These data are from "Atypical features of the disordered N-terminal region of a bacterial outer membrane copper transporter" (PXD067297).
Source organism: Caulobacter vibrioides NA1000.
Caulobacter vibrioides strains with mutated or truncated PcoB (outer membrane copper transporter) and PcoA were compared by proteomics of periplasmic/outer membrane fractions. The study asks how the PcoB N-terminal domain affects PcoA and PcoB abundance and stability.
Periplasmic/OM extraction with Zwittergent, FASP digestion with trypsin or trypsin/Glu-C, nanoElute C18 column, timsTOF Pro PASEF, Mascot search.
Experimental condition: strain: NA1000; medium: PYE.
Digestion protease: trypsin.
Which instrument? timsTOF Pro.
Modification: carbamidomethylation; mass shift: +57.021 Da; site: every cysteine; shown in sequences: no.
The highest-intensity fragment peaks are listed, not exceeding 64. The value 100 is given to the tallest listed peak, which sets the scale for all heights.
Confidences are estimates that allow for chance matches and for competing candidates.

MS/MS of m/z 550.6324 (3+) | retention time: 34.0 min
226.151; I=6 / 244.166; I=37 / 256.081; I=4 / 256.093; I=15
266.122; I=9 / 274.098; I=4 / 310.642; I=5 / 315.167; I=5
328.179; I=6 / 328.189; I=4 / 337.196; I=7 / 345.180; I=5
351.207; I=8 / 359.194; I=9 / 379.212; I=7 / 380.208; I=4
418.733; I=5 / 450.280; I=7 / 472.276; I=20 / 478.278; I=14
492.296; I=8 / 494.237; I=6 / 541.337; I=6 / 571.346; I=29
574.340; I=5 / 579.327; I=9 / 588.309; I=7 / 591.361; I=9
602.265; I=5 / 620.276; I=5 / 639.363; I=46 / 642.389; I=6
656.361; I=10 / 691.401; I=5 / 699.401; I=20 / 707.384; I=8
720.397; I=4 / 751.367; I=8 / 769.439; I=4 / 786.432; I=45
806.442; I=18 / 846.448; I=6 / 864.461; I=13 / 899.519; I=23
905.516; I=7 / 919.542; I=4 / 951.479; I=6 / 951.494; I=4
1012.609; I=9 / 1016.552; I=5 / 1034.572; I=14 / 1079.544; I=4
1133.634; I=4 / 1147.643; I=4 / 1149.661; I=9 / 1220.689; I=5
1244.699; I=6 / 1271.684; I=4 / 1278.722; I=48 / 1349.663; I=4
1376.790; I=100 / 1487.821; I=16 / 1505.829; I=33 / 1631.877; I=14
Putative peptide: GSEVGAHILSGAVIDPK 99%
Modifications: none
Formula: C72H120N20O24
Error: -1.9 ppm
Intensity explained: 61%
Bond coverage: 14 of 16
Source protein: Electron transfer flavoprotein-ubiquinone oxidoreductase (fzeA, A0A0H3C7Z9)
Protein positions: 49-65
Organism: Caulobacter vibrioides
Assigned peaks:
226.151; I=6 = unassigned / 244.166; I=37 = y2+ / 256.081; I=4 = unassigned / 256.093; I=15 = b3-H2O+
266.122; I=9 = unassigned / 274.098; I=4 = b3+ / 310.642; I=5 = b7-H2O++ / 315.167; I=5 = internal SGAV
328.179; I=6 = unassigned / 328.189; I=4 = internal VID / 337.196; I=7 = unassigned / 345.180; I=5 = unassigned
351.207; I=8 = unassigned / 359.194; I=9 = y3+ / 379.212; I=7 = unassigned / 380.208; I=4 = unassigned
418.733; I=5 = unassigned / 450.280; I=7 = unassigned / 472.276; I=20 = y4+ / 478.278; I=14 = unassigned
492.296; I=8 = unassigned / 494.237; I=6 = unassigned / 541.337; I=6 = unassigned / 571.346; I=29 = y5+
574.340; I=5 = unassigned / 579.327; I=9 = unassigned / 588.309; I=7 = unassigned / 591.361; I=9 = unassigned
602.265; I=5 = unassigned / 620.276; I=5 = b7-H2O+ / 639.363; I=46 = y13++ / 642.389; I=6 = y6+
656.361; I=10 = unassigned / 691.401; I=5 = unassigned / 699.401; I=20 = y7+ / 707.384; I=8 = unassigned
720.397; I=4 = unassigned / 751.367; I=8 = b8+ / 769.439; I=4 = unassigned / 786.432; I=45 = y8+
806.442; I=18 = unassigned / 846.448; I=6 = b9-H2O+ / 864.461; I=13 = b9+ / 899.519; I=23 = y9+
905.516; I=7 = unassigned / 919.542; I=4 = unassigned / 951.479; I=6 = unassigned / 951.494; I=4 = b10+
1012.609; I=9 = y10+ / 1016.552; I=5 = unassigned / 1034.572; I=14 = unassigned / 1079.544; I=4 = b12+
1133.634; I=4 = unassigned / 1147.643; I=4 = unassigned / 1149.661; I=9 = y11+ / 1220.689; I=5 = y12+
1244.699; I=6 = unassigned / 1271.684; I=4 = unassigned / 1278.722; I=48 = unassigned / 1349.663; I=4 = unassigned
1376.790; I=100 = y14+ / 1487.821; I=16 = y15-H2O+ / 1505.829; I=33 = y15+ / 1631.877; I=14 = unassigned